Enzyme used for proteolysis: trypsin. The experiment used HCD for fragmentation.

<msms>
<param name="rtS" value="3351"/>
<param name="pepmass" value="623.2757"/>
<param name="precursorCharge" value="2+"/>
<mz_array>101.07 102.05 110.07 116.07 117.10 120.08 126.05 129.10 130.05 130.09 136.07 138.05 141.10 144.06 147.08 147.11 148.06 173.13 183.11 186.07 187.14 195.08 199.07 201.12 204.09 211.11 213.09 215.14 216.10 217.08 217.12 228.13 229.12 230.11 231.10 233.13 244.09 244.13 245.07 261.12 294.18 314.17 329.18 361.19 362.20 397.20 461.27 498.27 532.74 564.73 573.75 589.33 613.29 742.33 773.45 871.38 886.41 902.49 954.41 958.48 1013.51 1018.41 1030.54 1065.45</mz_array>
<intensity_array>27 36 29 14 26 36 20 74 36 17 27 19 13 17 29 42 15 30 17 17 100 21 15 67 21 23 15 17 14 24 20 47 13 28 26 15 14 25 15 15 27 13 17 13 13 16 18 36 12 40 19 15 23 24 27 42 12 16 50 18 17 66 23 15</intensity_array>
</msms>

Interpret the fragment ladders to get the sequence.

The precursor appears at m/z 623.2757 with charge 2+; its neutral mass is 1244.537 Da.

y series, read from the C-terminus, beginning at water plus a proton (19.018):
y1 147.11: +128.09 = K
y2 294.18: +147.07 = F
y4 498.27: +204.09 = a gap that may be F + G (this step gives no order)
y5 613.29: +115.02 = D
y6 742.33: +129.04 = E
y7 871.38: +129.05 = E
y8 1018.41: +147.03 = M(+15.99)
Gap from the last y ion to MH+: 227.13 = a gap that may be A + R, or L/I + N, or Q + V (this step gives no order)

Sequence with mass gaps: <gap 227.13>M(+15.99)EED<gap 204.09>FK.

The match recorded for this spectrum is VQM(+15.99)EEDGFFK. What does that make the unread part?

- VQ: calculated 227.127, observed 227.13
- GF: calculated 204.090, observed 204.09
The whole peptide comes to 1244.538 Da, against 1244.537 measured.

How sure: 99%
Identified fragments: 129.10 = y1-H2O+, 1018.41 = y8+, 954.41 = y8-CH4SO+, 228.13 = b2+, 871.38 = y7+, 147.11 = y1+, 564.73 = y9-H2O++, 120.08 = imm F, 102.05 = imm E, 498.27 = y4+, 101.07 = imm Q, 294.18 = y2+, 742.33 = y6+, 211.11 = b2-NH3+, 613.29 = y5+, 130.09 = y1-NH3+
Probably mixed in: TIQEALQVTNK, charge 2, m/z 622.85; its peaks: 215.14 = b2+, 461.27 = y4+, 589.33 = y5+, 773.45 = y7+, 902.49 = y8+